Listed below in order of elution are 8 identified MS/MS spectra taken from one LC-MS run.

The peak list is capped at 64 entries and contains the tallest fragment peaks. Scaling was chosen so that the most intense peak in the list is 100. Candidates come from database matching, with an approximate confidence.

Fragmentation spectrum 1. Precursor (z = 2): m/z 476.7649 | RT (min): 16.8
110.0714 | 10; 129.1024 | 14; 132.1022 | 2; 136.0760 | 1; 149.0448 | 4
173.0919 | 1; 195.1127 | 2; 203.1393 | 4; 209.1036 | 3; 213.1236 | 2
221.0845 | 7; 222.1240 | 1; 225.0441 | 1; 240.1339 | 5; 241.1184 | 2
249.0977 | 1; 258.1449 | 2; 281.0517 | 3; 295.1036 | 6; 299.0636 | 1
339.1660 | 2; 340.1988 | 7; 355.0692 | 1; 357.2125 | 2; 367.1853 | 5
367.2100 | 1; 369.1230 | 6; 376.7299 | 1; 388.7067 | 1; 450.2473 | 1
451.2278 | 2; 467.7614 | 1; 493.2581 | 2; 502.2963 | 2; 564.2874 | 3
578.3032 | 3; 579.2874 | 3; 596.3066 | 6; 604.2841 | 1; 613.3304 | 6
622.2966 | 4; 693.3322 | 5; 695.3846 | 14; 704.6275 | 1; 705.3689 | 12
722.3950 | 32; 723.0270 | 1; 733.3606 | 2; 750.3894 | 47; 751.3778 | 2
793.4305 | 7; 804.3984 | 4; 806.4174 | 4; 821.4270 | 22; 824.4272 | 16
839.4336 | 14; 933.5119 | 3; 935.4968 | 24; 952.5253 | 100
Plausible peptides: {"KEVQQHAL": "99%"}
Monoisotopic mass: 951.5138 Da
Precursor error: +1.5 ppm
Taxon: Homo sapiens
Order not fixed by the main ion series: none
Peak identities: immonium H = 110.0714, y(1)+ = 132.1022, y(2)+ = 203.1393, b(2)-H2O+ = 240.1339, b(2)-NH3+ = 241.1184, b(2)+ = 258.1449, y(3)+ = 340.1988, b(3)+ = 357.2125, b(6)-NH3++ = 367.1853, y(4)-H2O+ = 450.2473, y(4)-NH3+ = 451.2278, precursor-H2O++ = 467.7614, y(5)-NH3+ = 579.2874, b(5)+ = 613.3304, y(6)+ = 695.3846, a(6)+ = 722.3950, b(6)-NH3+ = 733.3606, b(6)+ = 750.3894, a(7)+ = 793.4305, b(7)-NH3+ = 804.3984, y(7)-H2O+ = 806.4174, b(7)+ = 821.4270, y(7)+ = 824.4272, precursor+ = 952.5253

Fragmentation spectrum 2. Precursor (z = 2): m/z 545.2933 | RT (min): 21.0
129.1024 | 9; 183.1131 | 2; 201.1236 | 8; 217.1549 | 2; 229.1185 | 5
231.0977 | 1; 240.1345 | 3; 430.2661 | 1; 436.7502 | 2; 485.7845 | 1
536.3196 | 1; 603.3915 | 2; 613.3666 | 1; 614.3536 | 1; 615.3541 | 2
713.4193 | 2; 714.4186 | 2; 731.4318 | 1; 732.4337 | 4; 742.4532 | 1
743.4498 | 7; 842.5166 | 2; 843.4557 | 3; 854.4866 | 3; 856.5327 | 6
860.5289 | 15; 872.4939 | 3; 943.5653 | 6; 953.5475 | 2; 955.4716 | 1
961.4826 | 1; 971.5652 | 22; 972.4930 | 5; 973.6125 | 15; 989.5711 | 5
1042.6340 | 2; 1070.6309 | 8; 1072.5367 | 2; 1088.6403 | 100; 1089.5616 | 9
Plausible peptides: {"KEKQVTEEV": "90%"}
Monoisotopic mass: 1088.5714 Da
Precursor error: +0.6 ppm
Taxon: Homo sapiens
Order not fixed by the main ion series: E2-V5
Peak identities: y(2)-H2O+ = 229.1185, b(2)-H2O+ = 240.1345, b(5)+ = 613.3666, b(6)+ = 714.4186, b(7)+ = 843.4557, b(8)-NH3+ = 955.4716, y(8)+ = 961.4826, b(8)+ = 972.4930

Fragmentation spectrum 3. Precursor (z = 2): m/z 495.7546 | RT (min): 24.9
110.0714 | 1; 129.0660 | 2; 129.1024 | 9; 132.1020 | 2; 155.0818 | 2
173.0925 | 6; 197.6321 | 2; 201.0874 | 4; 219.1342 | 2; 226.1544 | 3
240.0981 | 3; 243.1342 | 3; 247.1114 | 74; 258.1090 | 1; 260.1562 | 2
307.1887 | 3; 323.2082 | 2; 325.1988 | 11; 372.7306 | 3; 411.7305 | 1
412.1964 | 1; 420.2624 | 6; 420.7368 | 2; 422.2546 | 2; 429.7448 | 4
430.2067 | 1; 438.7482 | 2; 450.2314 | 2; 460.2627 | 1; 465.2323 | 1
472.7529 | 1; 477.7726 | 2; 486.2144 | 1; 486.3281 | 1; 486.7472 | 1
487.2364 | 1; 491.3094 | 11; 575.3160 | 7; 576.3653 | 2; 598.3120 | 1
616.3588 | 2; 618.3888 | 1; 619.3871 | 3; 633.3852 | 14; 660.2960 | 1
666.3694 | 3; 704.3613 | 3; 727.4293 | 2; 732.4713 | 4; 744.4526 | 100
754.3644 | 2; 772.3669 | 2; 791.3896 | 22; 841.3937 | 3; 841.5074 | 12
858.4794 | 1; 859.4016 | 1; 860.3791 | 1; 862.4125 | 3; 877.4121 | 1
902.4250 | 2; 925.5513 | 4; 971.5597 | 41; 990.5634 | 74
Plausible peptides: {"KAFNHSSSL": "90%"}
Monoisotopic mass: 989.4930 Da
Precursor error: +1.6 ppm
Taxon: Homo sapiens
Order not fixed by the main ion series: A2-H5
Peak identities: immonium H = 110.0714, y(1)+ = 132.1020, y(2)+ = 219.1342, b(8)++ = 430.2067, precursor-H2O++ = 486.7472, precursor-NH3++ = 487.2364, b(5)+ = 598.3120, b(7)-H2O+ = 754.3644, b(7)+ = 772.3669, b(8)-H2O+ = 841.3937, b(8)+ = 859.4016, y(8)+ = 862.4125
Likely interfering peptide: APRPPPKPM [z=2] - y(2)+ = 247.1114, b(3)+ = 325.1988, b(4)+ = 422.2546, b(6)+ = 616.3588, y(6)+ = 666.3694, b(7)+ = 744.4526, b(8)+ = 841.5074

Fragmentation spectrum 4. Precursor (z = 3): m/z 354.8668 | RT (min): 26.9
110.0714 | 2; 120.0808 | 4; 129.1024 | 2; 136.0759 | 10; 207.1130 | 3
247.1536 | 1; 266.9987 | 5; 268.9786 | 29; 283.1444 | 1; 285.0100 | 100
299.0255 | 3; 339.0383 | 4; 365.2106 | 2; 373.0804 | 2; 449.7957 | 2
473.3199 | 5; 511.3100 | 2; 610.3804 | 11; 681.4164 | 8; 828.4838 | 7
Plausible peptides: {"AYFAHARKV": "99%"}
Monoisotopic mass: 1061.5770 Da
Precursor error: +1.4 ppm
Taxon: Homo sapiens
Order not fixed by the main ion series: A1-Y2, A6-V9
Peak identities: immonium H = 110.0714, immonium F = 120.0808, immonium Y = 136.0759, a(2)+ = 207.1130, y(4)+ = 473.3199, y(5)+ = 610.3804, y(6)+ = 681.4164, y(7)+ = 828.4838

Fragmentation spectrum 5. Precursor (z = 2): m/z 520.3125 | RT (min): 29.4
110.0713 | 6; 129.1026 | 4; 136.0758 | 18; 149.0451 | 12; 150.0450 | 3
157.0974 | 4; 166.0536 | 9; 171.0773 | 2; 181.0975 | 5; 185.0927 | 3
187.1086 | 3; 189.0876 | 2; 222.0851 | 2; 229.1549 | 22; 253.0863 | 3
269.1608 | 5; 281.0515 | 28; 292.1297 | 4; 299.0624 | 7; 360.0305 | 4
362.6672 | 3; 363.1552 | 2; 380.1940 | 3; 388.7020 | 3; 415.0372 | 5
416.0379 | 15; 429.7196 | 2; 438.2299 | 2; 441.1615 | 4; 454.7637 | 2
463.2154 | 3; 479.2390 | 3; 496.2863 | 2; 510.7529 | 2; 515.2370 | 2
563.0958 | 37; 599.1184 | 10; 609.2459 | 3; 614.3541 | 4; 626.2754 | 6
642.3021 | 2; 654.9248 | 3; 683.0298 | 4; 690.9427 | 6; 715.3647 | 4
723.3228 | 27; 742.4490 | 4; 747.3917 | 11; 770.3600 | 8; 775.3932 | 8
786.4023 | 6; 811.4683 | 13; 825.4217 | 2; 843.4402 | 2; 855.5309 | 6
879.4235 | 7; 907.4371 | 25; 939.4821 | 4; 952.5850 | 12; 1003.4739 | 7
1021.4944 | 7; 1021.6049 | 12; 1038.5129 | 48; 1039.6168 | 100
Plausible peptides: {"SPLKKEQPL": "90%"}
Monoisotopic mass: 1038.6073 Da
Precursor error: +3.0 ppm
Taxon: Homo sapiens
Order not fixed by the main ion series: K5-Q7
Peak identities: a(2)+ = 157.0974, b(2)+ = 185.0927, y(2)+ = 229.1549, b(8)++ = 454.7637, y(5)+ = 614.3541, y(6)+ = 742.4490, b(7)+ = 811.4683, y(7)+ = 855.5309, y(8)+ = 952.5850, precursor+ = 1039.6168
Likely interfering peptide: YQNHVQHL [z=2] - y(2)+ = 269.1608, b(2)+ = 292.1297, y(4)+ = 496.2863, b(5)+ = 642.3021, y(6)+ = 747.3917, b(6)+ = 770.3600

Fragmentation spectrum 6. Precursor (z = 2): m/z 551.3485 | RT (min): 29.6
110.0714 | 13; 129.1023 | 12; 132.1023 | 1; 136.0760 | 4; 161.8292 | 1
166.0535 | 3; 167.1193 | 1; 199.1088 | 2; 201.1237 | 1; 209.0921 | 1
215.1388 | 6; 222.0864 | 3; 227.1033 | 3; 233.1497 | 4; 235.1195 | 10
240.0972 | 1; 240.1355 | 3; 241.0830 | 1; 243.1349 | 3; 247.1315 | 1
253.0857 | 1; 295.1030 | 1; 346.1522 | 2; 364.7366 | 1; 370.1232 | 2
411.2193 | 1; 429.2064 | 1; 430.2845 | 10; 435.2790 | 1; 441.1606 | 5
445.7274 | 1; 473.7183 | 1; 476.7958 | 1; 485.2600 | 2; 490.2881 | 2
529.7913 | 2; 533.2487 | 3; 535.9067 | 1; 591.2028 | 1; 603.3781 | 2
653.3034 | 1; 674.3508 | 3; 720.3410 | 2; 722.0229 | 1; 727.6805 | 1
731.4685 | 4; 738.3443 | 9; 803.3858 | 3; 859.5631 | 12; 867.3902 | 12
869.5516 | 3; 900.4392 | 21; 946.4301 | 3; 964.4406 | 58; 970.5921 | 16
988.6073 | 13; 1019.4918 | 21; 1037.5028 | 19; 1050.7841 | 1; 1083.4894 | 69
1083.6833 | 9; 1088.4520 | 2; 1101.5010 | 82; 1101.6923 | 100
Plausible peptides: {"IEKKLKETL": "90%"}
Monoisotopic mass: 1100.6805 Da
Precursor error: +1.8 ppm
Taxon: Homo sapiens
Order not fixed by the main ion series: K6-E7
Peak identities: y(1)+ = 132.1023, a(2)+ = 215.1388, y(2)+ = 233.1497, b(2)+ = 243.1349, y(7)++ = 430.2845, b(7)++ = 435.2790, b(8)-H2O++ = 476.7958, y(4)+ = 490.2881, y(5)+ = 603.3781, y(6)+ = 731.4685, y(7)+ = 859.5631, b(7)+ = 869.5516, b(8)+ = 970.5921, y(8)+ = 988.6073, precursor+ = 1101.6923

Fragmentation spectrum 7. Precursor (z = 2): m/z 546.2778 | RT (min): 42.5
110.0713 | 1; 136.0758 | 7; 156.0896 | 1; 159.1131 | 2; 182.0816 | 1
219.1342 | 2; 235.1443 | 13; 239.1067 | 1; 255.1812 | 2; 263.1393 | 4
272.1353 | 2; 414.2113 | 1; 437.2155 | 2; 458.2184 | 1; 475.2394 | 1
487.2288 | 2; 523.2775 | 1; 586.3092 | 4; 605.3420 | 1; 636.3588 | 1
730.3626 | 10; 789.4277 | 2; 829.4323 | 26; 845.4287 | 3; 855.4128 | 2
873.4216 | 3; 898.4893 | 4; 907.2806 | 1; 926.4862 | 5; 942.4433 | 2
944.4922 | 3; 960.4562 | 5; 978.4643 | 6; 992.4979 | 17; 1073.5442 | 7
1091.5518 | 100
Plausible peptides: {"RDWKTGESL": "90%"}
Monoisotopic mass: 1090.5407 Da
Precursor error: +0.3 ppm
Taxon: Homo sapiens
Order not fixed by the main ion series: R1-D2, T5-E7
Peak identities: y(2)+ = 219.1342, b(2)+ = 272.1353, b(7)++ = 437.2155, b(3)+ = 458.2184, b(4)+ = 586.3092, a(7)+ = 845.4287, b(7)-H2O+ = 855.4128, b(7)+ = 873.4216, b(8)-H2O+ = 942.4433, b(8)+ = 960.4562, precursor+ = 1091.5518
Likely interfering peptide: VYVSRPSHF [z=2] - b(2)+ = 263.1393, y(4)+ = 487.2288, b(5)+ = 605.3420, y(6)+ = 730.3626, b(7)+ = 789.4277, y(7)+ = 829.4323, b(8)+ = 926.4862, y(8)+ = 992.4979

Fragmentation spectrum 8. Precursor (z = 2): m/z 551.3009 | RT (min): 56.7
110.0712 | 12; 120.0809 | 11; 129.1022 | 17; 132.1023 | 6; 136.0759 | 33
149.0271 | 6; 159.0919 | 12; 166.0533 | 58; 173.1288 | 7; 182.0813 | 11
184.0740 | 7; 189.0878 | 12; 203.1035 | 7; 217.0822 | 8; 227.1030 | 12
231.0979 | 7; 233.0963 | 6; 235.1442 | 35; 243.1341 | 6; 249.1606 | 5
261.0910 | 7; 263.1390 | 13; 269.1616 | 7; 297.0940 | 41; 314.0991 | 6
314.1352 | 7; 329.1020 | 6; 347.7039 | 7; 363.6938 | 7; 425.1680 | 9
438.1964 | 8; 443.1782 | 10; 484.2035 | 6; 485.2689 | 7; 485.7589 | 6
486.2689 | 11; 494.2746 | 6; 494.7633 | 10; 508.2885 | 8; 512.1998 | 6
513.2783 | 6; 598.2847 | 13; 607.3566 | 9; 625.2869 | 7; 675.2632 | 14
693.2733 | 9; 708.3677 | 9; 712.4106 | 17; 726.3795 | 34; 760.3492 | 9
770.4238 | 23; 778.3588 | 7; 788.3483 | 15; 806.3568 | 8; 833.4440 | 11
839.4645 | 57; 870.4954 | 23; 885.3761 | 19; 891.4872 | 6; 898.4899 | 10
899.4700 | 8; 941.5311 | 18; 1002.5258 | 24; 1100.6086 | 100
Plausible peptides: {"VYIKDVDHL": "99%"}
Monoisotopic mass: 1100.5866 Da
Precursor error: +0.6 ppm
Taxon: Homo sapiens
Order not fixed by the main ion series: D5-D7
Peak identities: immonium H = 110.0712, y(1)+ = 132.1023, immonium Y = 136.0759, a(2)+ = 235.1442, b(2)+ = 263.1390, y(2)+ = 269.1616, y(6)++ = 363.6938, b(8)++ = 485.7589, y(5)+ = 598.2847, y(6)-H2O+ = 708.3677, y(6)+ = 726.3795, b(7)+ = 833.4440, y(7)+ = 839.4645, y(8)+ = 1002.5258

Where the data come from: This sample is of Homo sapiens origin. Sample details: material: primary tumor tissue (large intestine); clinical group: colorectal adenocarcinoma; extract: HLA class I peptides (W6/32 immunoprecipitation). The peptides went into the measurement without being digested by a protease. The spectra were recorded on Orbitrap Ascend.